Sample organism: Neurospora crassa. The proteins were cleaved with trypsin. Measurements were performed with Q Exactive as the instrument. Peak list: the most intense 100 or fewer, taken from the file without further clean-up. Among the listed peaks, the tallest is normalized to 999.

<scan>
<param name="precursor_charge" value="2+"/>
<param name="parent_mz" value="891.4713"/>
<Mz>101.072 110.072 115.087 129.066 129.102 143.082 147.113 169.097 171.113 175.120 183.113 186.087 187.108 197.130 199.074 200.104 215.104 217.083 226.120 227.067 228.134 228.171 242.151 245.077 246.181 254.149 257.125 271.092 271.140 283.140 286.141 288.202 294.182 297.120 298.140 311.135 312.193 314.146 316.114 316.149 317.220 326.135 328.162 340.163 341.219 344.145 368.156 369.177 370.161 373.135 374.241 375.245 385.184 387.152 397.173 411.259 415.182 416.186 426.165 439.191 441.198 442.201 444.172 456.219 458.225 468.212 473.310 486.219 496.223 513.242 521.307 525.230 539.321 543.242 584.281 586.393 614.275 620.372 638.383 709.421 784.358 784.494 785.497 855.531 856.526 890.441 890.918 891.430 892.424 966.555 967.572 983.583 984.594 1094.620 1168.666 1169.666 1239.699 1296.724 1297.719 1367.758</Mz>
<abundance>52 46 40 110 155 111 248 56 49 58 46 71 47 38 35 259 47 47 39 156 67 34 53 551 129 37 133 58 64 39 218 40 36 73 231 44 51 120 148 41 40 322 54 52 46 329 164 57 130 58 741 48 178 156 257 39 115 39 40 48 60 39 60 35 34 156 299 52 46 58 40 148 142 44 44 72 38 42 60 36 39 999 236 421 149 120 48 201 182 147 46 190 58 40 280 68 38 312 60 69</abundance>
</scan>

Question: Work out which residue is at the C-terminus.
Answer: Lysine (K)

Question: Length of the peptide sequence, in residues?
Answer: Number of residues: 19.

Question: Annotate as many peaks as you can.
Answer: {"101.072": "immonium Q", "115.087": "internal AA-CO", "129.066": "internal AG", "129.102": "y(1)-H2O", "143.082": "internal AA", "147.113": "y(1)", "169.097": "internal AP", "171.113": "internal VA", "186.087": "internal GQ", "187.108": "internal DV-CO", "200.104": "internal QA", "215.104": "internal DV", "217.083": "a(2)", "227.067": "b(2)-H2O", "228.134": "internal VGA", "228.171": "y(2)-H2O", "242.151": "internal VAA", "245.077": "b(2)", "246.181": "y(2)", "257.125": "internal QQ", "271.140": "internal AAGA", "286.141": "internal DVA", "294.182": "internal PTL-H2O", "312.193": "internal PTL", "314.146": "internal GQQ", "316.149": "a(3)", "317.220": "y(3)", "326.135": "b(3)-H2O", "328.162": "internal QQA", "341.219": "internal LVGA", "344.145": "b(3)", "374.241": "y(4)", "375.245": "y(4) M+1", "385.184": "internal AGQQ", "397.173": "b(4)-H2O", "411.259": "internal PTLV", "415.182": "b(4)", "416.186": "b(4) M+1", "458.225": "a(5)", "468.212": "b(5)-H2O", "473.310": "y(5)", "486.219": "b(5)", "525.230": "b(6)-H2O", "539.321": "internal PTLVGA", "543.242": "b(6)", "586.393": "y(6)", "614.275": "b(7)", "784.494": "y(8)", "785.497": "y(8) M+1", "855.531": "y(9)", "966.555": "y(10)-NH3", "983.583": "y(10)", "984.594": "y(10) M+1", "1094.620": "y(11)-NH3", "1168.666": "y(12)", "1169.666": "y(12) M+1", "1239.699": "y(13)", "1296.724": "y(14)", "1297.719": "y(14) M+1", "1367.758": "y(15)"}

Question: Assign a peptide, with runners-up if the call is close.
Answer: EDVAAGAGQQAPTLVGAVK
Chance of being right: 0.99

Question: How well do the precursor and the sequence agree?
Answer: The error is -2.2 ppm, given a calculated m/z of 891.4732.

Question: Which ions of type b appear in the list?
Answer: b2, b3, b4, b5, b6 and b7.

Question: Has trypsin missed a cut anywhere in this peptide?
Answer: No site was missed.

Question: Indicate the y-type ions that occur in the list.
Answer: y1, y2, y3, y4, y5, y6, y8, y9, y10, y12, y13, y14 and y15.